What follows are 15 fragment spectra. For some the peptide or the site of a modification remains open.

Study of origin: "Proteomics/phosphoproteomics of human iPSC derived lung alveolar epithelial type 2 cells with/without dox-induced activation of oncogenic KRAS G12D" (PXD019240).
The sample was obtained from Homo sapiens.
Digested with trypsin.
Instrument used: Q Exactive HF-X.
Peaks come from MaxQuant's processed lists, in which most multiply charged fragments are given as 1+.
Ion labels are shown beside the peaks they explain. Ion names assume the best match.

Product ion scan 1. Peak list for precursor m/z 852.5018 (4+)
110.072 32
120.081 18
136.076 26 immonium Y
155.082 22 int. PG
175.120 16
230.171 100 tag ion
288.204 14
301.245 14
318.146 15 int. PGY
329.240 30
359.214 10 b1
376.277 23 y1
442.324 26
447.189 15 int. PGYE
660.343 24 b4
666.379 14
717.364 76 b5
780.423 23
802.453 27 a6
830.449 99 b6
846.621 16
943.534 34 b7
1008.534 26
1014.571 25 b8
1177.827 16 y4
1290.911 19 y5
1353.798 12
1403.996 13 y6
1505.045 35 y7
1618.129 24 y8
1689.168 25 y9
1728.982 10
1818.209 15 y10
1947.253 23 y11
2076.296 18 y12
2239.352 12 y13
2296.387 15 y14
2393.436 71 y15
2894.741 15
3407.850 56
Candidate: (tmt)-EVSDGIIAPGYEEEALTILSK(tmt)K(tmt)K(tmt)
Confidence in the match: confident, 99%
Other candidates: -
Formula: C143[13C]16H264N30[15N]4O46
Calculated monoisotopic mass: 3405.9782 Da
Mass error: -0.0 ppm
Backbone bonds with an ion: 18 of 22
Organism: Homo sapiens

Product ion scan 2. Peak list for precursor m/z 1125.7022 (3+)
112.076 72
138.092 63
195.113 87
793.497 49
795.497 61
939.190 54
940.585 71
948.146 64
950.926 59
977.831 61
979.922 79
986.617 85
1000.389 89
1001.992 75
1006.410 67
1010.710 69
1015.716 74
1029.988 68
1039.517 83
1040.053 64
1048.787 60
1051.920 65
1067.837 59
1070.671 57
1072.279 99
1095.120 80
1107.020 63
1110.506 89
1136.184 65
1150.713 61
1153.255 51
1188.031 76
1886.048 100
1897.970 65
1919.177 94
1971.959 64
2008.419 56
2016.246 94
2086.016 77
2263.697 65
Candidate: unassigned

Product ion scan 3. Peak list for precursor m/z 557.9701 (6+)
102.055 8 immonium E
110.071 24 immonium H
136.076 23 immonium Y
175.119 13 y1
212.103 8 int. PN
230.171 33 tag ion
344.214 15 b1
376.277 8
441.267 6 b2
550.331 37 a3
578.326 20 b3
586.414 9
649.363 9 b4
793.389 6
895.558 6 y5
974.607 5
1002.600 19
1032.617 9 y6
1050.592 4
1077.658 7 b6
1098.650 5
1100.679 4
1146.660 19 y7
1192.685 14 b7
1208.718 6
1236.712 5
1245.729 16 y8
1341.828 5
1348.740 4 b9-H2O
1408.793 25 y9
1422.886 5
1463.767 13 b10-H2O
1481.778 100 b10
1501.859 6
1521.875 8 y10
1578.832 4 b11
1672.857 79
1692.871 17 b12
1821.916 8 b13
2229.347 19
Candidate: (tmt)-NPHAAK(tmt)DSSDPNELYVNHK(tmt)VYTR
Confidence in the match: confident, 99%
Other candidates: -
Formula: C139[13C]12H235N38[15N]3O44
Calculated monoisotopic mass: 3341.7725 Da
Mass error: +1.3 ppm
Backbone bonds with an ion: 16 of 22
Organism: Homo sapiens

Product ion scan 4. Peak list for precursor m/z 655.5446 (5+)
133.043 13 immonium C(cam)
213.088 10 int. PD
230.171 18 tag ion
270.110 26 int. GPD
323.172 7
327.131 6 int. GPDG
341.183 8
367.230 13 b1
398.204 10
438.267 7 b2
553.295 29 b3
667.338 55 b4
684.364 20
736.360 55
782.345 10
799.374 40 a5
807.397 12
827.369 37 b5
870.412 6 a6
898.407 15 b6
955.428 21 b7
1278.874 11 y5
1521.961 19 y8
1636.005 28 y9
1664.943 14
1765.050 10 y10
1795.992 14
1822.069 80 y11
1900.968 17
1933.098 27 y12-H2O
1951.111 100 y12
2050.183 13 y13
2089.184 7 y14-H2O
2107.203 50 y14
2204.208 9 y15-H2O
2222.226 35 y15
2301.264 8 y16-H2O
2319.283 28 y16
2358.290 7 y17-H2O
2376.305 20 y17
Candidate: (tmt)-HADNC(cam)AGPDGVEGENGGETK(tmt)K(tmt)SK(tmt)
Confidence in the match: confident, 99%
Other candidates: -
Formula: C125[13C]16H229N35[15N]4O47S
Calculated monoisotopic mass: 3272.6867 Da
Mass error: -0.0 ppm
Backbone bonds with an ion: 16 of 22
Organism: Homo sapiens

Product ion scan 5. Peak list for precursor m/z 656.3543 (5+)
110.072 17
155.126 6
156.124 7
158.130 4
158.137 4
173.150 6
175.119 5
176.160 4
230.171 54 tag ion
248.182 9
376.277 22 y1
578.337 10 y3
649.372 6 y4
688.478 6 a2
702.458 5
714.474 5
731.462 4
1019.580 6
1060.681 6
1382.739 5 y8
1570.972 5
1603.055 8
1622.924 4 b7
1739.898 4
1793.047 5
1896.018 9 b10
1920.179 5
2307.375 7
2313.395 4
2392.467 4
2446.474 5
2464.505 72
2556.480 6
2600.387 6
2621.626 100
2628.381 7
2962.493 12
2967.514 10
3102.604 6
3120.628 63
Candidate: (tmt)-EK(tmt)PYK(tmt)C(cam)EASDK(tmt)SC(cam)EASDK(tmt)
Confidence in the match: probable, 90%
Other candidates: -
Formula: C126[13C]20H238N29[15N]5O45S2
Calculated monoisotopic mass: 3276.7344 Da
Mass error: +0.2 ppm
Backbone bonds with an ion: 5 of 17
Organism: Homo sapiens

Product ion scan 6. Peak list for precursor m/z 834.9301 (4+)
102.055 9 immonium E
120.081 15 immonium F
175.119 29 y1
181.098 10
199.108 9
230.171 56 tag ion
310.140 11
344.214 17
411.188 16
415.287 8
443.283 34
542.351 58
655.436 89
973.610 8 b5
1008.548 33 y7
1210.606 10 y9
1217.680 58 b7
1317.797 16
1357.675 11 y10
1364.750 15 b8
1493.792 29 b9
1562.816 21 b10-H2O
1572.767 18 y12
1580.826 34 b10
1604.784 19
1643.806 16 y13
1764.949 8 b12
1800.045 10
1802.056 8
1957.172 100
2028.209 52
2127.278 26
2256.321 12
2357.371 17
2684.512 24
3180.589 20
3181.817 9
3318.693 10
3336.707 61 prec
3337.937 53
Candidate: (tmt)-IK(tmt)SGEEDFESLASQFSDC(cam)SSAK(tmt)AR
Confidence in the match: probable, 90%
Other candidates: -
Formula: C134[13C]12H233N34[15N]3O49S
Calculated monoisotopic mass: 3335.6912 Da
Mass error: +0.0 ppm
Backbone bonds with an ion: 11 of 23
Organism: Homo sapiens

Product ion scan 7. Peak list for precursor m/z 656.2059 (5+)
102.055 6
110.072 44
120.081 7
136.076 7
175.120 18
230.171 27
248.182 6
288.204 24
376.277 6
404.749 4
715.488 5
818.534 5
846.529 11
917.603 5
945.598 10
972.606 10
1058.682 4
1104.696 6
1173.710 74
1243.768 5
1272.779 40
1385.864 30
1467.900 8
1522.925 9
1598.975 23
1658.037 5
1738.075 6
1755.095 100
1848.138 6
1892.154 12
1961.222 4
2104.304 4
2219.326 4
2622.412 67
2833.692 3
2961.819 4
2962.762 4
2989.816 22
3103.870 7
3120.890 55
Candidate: unknown

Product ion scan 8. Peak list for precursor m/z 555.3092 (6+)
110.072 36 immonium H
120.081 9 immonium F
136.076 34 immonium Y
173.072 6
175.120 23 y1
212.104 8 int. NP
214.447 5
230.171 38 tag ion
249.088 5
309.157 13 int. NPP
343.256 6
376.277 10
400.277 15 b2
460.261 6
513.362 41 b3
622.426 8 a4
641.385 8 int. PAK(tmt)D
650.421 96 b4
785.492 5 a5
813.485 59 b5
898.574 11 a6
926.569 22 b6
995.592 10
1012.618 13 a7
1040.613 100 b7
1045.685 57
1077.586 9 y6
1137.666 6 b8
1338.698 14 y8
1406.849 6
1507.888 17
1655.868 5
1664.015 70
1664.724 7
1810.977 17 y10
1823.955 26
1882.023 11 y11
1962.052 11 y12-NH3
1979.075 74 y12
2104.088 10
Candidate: (tmt)-VAIHYINPPNPAK(tmt)DNFTFK(tmt)C(cam)HR
Confidence in the match: confident, 99%
Other candidates: -
Formula: C144[13C]12H239N38[15N]3O37S
Calculated monoisotopic mass: 3325.8115 Da
Mass error: +0.0 ppm
Backbone bonds with an ion: 13 of 21
Organism: Homo sapiens

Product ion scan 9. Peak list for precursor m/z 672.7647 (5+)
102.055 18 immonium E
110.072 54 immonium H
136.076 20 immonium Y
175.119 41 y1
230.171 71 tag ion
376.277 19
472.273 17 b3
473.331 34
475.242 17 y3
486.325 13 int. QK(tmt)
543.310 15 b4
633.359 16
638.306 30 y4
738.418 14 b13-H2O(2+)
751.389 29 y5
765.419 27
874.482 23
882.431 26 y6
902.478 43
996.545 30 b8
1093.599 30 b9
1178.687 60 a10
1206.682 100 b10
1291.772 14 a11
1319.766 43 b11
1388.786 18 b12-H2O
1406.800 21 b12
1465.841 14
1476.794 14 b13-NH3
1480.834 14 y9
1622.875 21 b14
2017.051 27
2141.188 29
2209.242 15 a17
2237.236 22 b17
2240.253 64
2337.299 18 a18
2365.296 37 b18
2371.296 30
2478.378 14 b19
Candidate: (tmt)-GQGAPAREPIISSEEQK(tmt)QLMLYYHR
Confidence in the match: confident, 99%
Other candidates: -
Formula: C143[13C]8H241N39[15N]2O43S
Calculated monoisotopic mass: 3358.7862 Da
Mass error: +0.3 ppm
Backbone bonds with an ion: 16 of 24
Organism: Homo sapiens

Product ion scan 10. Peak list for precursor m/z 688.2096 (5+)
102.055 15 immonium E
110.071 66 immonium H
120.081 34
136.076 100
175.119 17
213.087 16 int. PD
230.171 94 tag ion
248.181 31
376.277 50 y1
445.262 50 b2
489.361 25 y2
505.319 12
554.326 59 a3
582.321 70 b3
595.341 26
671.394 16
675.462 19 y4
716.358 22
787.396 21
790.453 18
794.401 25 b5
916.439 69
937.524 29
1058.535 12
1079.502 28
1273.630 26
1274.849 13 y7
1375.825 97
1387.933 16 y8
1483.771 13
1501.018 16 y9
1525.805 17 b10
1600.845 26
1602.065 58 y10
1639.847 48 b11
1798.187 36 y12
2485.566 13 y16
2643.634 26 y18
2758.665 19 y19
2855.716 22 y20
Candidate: (tmt)-TNHPDSASEK(tmt)NPVTLLK(tmt)ELSVIK(tmt)
Confidence in the match: confident, 99%
Other candidates: -
Formula: C142[13C]16H266N34[15N]4O45
Calculated monoisotopic mass: 3436.0112 Da
Mass error: +0.1 ppm
Backbone bonds with an ion: 14 of 22
Organism: Homo sapiens

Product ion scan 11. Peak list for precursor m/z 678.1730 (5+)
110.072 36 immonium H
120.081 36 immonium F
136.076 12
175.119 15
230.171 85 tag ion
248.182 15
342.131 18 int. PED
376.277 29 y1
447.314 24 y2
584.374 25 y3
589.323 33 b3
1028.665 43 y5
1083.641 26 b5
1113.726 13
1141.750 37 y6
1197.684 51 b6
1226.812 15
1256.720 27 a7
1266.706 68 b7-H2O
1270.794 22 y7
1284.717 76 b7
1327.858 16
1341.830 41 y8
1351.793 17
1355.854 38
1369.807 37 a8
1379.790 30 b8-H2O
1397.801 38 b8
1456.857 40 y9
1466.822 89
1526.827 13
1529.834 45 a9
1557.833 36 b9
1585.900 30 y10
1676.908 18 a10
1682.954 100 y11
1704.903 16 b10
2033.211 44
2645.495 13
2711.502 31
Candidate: (tmt)-IMDHK(tmt)NSLC(cam)FPEDAEISK(tmt)HAK(tmt)
Confidence in the match: confident, 99%
Other candidates: -
Formula: C138[13C]16H248N34[15N]4O42S2
Calculated monoisotopic mass: 3385.8298 Da
Mass error: -0.3 ppm
Backbone bonds with an ion: 16 of 20
Organism: Homo sapiens

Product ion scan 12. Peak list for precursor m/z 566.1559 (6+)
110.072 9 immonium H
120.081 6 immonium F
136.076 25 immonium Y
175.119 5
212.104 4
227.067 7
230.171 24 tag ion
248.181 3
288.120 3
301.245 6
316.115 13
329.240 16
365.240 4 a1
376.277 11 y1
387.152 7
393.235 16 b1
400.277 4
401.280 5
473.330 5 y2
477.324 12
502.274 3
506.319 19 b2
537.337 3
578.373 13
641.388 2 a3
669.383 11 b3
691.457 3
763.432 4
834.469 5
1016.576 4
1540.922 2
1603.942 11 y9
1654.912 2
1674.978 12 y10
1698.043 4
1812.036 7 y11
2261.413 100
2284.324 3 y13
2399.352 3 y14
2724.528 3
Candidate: (tmt)-YLYPNIDK(tmt)DHAFGK(tmt)YYSRPK(tmt)
Confidence in the match: confident, 99%
Other candidates: -
Formula: C149[13C]16H247N33[15N]4O39
Calculated monoisotopic mass: 3390.8900 Da
Mass error: +0.5 ppm
Backbone bonds with an ion: 10 of 19
Organism: Homo sapiens

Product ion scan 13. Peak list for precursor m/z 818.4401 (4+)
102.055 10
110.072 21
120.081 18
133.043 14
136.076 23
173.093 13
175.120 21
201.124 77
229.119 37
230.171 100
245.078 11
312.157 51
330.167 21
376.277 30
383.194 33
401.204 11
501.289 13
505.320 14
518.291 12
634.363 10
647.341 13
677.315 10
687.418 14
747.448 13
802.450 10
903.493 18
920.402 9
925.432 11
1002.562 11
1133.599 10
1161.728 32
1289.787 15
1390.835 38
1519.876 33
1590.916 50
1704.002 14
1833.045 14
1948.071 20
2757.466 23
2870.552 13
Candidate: unidentified

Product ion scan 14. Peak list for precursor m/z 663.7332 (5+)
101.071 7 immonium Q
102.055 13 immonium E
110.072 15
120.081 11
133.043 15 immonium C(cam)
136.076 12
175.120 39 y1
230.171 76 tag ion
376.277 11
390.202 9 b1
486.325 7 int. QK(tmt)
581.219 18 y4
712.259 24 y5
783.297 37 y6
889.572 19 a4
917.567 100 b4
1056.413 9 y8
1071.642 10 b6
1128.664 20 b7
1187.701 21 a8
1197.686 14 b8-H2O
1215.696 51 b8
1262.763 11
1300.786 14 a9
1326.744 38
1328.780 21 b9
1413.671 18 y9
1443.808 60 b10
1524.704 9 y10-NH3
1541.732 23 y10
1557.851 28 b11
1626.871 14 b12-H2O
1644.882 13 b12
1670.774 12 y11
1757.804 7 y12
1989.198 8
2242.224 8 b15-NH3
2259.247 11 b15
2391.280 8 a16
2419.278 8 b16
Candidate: (tmt)-C(cam)IGK(tmt)PGGSLDNSEQK(tmt)C(cam)IAMC(cam)MDR
Confidence in the match: confident, 99%
Other candidates: -
Formula: C127[13C]12H235N36[15N]3O43S5
Calculated monoisotopic mass: 3313.6318 Da
Mass error: -0.7 ppm
Backbone bonds with an ion: 17 of 22
Organism: Homo sapiens

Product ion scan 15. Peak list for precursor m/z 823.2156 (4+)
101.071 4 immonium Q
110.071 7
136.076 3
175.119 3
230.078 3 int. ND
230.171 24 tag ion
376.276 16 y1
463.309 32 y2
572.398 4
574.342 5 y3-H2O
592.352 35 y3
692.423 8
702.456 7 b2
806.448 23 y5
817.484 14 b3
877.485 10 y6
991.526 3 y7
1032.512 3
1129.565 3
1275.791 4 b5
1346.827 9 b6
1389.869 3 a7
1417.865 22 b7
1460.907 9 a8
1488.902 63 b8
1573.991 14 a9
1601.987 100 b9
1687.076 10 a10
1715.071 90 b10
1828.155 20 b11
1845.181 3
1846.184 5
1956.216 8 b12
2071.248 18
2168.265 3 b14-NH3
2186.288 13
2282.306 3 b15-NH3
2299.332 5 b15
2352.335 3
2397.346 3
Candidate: (tmt)-K(tmt)DDTK(tmt)AAALLLQNDNNADVESK(tmt)
Confidence in the match: confident, 99%
Other candidates: -
Formula: C130[13C]16H245N33[15N]4O47
Calculated monoisotopic mass: 3288.8337 Da
Mass error: -0.1 ppm
Backbone bonds with an ion: 16 of 21
Organism: Homo sapiens